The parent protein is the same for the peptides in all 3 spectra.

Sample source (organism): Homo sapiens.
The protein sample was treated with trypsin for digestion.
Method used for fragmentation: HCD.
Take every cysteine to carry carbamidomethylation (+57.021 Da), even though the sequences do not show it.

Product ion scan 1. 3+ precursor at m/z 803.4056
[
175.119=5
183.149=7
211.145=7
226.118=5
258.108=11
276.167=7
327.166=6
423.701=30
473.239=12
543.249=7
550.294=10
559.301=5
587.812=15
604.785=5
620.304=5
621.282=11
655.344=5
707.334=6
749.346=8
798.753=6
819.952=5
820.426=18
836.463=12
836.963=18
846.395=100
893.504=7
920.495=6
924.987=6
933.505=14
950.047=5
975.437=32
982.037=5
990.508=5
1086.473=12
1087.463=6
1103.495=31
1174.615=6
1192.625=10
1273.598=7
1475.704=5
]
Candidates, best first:
1. PLFDFSLITTGIQEPQTDETR - firm
Assignments: 175.12 is y1, 276.17 is y2, 621.28 is y5, 749.35 is y6, 846.40 is y7, 423.70 is y7(2+), 975.44 is y8, 1103.50 is y9, 1273.60 is y11, 1475.70 is y13, 211.15 is b2, 473.24 is b4, 620.30 is b5, 707.33 is b6, 820.43 is b7, 933.51 is b8, 1192.63 is b11, 1086.47 is y9-17, 543.25 is y9-18(2+), 1174.62 is b11-18, 183.15 is a2, 226.12 is int. PQ, 258.11 is int. QE, 327.17 is int. PQT

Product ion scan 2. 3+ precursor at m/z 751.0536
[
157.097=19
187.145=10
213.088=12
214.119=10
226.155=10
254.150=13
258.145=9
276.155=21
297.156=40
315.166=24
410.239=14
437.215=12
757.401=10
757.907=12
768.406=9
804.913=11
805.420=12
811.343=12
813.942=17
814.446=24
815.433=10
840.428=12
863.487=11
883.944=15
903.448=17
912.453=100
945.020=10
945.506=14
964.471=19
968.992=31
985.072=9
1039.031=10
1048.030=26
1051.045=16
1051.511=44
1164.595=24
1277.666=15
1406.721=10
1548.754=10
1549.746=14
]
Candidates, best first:
1. (carb)-IGTLGSATTELLSGSTRTADEK - firm
Assignments: 276.16 is y2, 964.47 is y9, 1051.51 is y10, 1164.60 is y11, 1277.67 is y12, 1406.72 is y13, 804.91 is y15(2+), 840.43 is y16(2+), 883.94 is y17(2+), 912.45 is y18(2+), 968.99 is y19(2+), 1048.03 is y21(2+), 157.10 is b1, 214.12 is b2, 315.17 is b3, 258.15 is y2-18, 903.45 is y18-18(2+), 1039.03 is y21-18(2+), 297.16 is b3-18, 410.24 is b4-18, 805.42 is y15(2+) isotope

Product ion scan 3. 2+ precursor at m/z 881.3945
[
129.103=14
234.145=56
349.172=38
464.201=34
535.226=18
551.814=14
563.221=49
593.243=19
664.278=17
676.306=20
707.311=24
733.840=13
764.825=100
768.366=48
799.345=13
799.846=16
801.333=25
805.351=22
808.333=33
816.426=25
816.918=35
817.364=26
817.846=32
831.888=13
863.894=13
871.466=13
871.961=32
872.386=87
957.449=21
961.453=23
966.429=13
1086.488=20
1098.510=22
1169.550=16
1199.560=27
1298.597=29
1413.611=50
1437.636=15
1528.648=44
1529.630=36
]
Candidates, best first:
1. (pyro)-QDAAGHIERHAEDDSK - firm
Assignments: 234.15 is y2, 349.17 is y3, 464.20 is y4, 593.24 is y5, 664.28 is y6, 801.33 is y7, 957.45 is y8, 1086.49 is y9, 1199.56 is y10, 768.37 is y14(2+), 563.22 is b6, 676.31 is b7, 805.35 is b8, 961.45 is b9, 1098.51 is b10, 1169.55 is b11, 1298.60 is b12, 1413.61 is b13, 707.31 is b13(2+), 1528.65 is b14, 764.83 is b14(2+), 808.33 is b15(2+), 129.10 is y1-18, 535.23 is y9-17(2+), 817.36 is y15-17(2+), 799.35 is b15-18(2+), 872.39 is p-18(2+), 799.85 is b15-18(2+) isotope

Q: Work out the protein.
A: Zinc finger protein 106 (ZNF106, Q9H2Y7).